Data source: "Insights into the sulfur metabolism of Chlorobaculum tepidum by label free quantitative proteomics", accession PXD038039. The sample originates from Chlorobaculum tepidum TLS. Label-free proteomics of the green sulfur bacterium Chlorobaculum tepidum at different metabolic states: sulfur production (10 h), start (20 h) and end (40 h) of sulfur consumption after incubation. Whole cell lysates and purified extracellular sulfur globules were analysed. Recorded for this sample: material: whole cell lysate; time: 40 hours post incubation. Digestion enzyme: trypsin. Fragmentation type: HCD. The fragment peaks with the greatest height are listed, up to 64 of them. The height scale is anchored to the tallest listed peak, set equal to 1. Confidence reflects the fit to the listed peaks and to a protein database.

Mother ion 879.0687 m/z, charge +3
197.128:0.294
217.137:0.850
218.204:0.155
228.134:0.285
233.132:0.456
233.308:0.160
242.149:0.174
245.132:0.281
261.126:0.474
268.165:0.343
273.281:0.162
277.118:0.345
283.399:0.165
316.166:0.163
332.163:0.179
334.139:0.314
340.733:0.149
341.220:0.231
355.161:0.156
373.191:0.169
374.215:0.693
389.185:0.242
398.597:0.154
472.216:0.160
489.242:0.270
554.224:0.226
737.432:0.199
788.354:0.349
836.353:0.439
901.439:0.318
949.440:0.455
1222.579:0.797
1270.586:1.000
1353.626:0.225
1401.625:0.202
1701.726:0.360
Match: M[Oxidation]LAGVFEGIGNEMPSHLSMEDQAR (0.90)
PTMs: oxidation on M1; Monoisotopic mass: 2634.1876 Da; Matched intensity: 60%; Backbone bonds with an ion: 10 of 23; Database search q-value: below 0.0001; Protein match: CRISPR-associated protein, CT1133 family (CT1133, Q8KDC1); Location: 552-575; Observed mass: 2634.184 Da; Order taken from the database: M1-L2, V5-I9, G10-E12, P14-H16, S18-E20, Q22-R24
Matched peaks: {"y3": 374.22, "y4": 489.24, "y7": 836.35, "y8": 949.44, "y11": 1270.59, "y12": 1401.63, "y15": 1701.73, "b2": 261.13, "b3": 332.16, "b4": 389.19, "y4-NH3": 472.22, "b2-CH4SO": 197.13, "b3-CH4SO": 268.17, "a2": 233.13, "internal AGV": 228.13, "internal LAG": 242.15, "internal FE": 277.12, "internal FEG": 334.14, "internal LAGV": 341.22}